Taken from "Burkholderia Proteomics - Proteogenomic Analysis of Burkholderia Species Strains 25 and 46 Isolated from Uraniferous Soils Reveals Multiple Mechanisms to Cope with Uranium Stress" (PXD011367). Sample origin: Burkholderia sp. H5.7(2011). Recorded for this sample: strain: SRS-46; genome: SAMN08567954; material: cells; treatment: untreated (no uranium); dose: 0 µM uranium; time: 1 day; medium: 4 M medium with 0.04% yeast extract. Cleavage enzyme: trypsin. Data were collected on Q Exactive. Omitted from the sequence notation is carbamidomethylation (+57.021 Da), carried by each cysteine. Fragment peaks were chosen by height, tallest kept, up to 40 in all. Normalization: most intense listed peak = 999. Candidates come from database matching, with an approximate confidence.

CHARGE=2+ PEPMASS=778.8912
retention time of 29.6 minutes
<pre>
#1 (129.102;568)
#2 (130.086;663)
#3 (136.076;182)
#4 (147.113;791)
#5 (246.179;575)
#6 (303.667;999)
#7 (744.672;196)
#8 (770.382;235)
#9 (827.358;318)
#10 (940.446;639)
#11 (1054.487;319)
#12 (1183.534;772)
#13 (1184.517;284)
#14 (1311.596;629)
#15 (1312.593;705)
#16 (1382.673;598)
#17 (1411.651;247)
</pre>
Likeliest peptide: SQREYYLNEQVK (0.99)
Error: +3.1 ppm | Explained intensity: 73%
Identified fragments:
<pre>
#1 (129.102;568) "y1-H2O"
#2 (130.086;663) "y1-NH3"
#3 (136.076;182) "imm. Y"
#4 (147.113;791) "y1"
#5 (246.179;575) "y2"
#6 (303.667;999) "unknown"
#7 (744.672;196) "unknown"
#8 (770.382;235) "precursor-NH3++"
#9 (827.358;318) "b6"
#10 (940.446;639) "b7"
#11 (1054.487;319) "b8"
#12 (1183.534;772) "b9"
#13 (1184.517;284) "unknown"
#14 (1311.596;629) "b10"
#15 (1312.593;705) "b10 isotope"
#16 (1382.673;598) "unknown"
#17 (1411.651;247) "unknown"
</pre>